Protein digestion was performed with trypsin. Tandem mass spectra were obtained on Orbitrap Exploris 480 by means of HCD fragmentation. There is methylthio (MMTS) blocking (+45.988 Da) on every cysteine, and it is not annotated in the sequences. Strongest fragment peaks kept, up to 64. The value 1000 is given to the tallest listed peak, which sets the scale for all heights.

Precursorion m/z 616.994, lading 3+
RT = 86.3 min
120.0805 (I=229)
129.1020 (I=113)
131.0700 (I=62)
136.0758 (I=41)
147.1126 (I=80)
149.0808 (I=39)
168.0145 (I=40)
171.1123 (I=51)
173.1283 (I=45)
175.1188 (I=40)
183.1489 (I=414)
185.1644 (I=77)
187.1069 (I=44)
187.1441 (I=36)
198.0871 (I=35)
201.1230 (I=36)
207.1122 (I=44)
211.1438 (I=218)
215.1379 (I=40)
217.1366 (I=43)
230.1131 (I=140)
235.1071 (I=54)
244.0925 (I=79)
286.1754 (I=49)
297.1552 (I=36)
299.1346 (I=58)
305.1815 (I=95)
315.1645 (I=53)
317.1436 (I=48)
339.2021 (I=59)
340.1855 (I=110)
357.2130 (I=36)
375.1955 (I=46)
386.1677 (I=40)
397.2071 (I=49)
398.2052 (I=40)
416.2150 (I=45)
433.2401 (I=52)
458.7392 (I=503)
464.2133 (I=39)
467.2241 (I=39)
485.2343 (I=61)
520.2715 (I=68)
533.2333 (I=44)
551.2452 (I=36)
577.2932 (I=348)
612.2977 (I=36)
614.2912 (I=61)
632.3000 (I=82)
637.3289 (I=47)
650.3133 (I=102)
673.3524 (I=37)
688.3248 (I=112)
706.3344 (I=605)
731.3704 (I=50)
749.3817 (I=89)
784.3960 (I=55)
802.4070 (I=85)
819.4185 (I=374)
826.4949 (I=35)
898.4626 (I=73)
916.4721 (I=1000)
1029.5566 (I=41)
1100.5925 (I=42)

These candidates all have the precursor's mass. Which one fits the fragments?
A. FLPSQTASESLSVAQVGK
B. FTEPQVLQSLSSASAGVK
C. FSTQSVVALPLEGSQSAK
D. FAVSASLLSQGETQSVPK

Option C, FSTQSVVALPLEGSQSAK. Count of matched b and y ions: 1 for A, 1 for B, 16 for C and 1 for D.

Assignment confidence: confident
Identified fragments: [(120.0805, "Imm-F"), (129.1020, "y1-H2O"), (147.1126, "y1"), (171.1123, "int VA"), (183.1489, "int LP-CO"), (187.1069, "int SV"), (201.1230, "y2-NH3"), (207.1122, "a2"), (211.1438, "int LP"), (230.1131, "int TQ"), (235.1071, "b2"), (286.1754, "int SVV"), (297.1552, "int QSV-H2O"), (299.1346, "int STQ-H2O"), (305.1815, "y3"), (315.1645, "int QSV"), (317.1436, "int STQ"), (340.1855, "int PLE"), (357.2130, "int SVVA"), (397.2071, "int PLEG"), (416.2150, "y4-NH3"), (433.2401, "y4"), (458.7392, "y9^2"), (464.2133, "b4"), (520.2715, "y5"), (533.2333, "b5-H2O"), (551.2452, "b5"), (577.2932, "y6"), (612.2977, "int PLEGSQ"), (632.3000, "b6-H2O"), (650.3133, "b6"), (688.3248, "y7-H2O"), (706.3344, "y7"), (731.3704, "b7-H2O"), (749.3817, "b7"), (802.4070, "b8-H2O"), (819.4185, "y8"), (898.4626, "y9-H2O"), (916.4721, "y9"), (1029.5566, "y10"), (1100.5925, "y11")]